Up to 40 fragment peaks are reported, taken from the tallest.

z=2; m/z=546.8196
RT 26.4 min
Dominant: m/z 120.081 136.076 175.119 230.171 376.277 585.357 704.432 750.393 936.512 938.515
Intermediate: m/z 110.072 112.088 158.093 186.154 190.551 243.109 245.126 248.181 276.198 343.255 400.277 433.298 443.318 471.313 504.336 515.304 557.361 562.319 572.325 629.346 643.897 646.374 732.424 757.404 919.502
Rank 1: [TMT6plex]-IGANFVSR
ID confidence: very high, 99%
Precursor mass error: -4.0 ppm
Share of listed intensity explained: 57%
Backbone bonds with an ion: 6 of 7
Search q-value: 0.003
Protein match: Aspartate aminotransferase, mitochondrial (got2a, Q7SYK7)
Species: Danio rerio
Neutral mass: 1091.625 Da
Interpreted peaks: imm. R-NH3 (112.088); imm. F (120.081); y1-NH3 (158.093); y1 (175.119); tag ion (230.171); int GAN (243.109); y2-NH3 (245.126); b1 (343.255); b2 (400.277); a3 (443.318); b3 (471.313); a4 (557.361); b4 (585.357); a5 (704.432); b5 (732.424); y7 (750.393)

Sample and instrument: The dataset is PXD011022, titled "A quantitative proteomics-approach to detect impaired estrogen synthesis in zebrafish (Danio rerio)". Sample source (organism): Danio rerio. Recorded for this sample: material: liver; time: 21 days exposure. Proteins were subjected to digestion with trypsin. MS used: Q Exactive.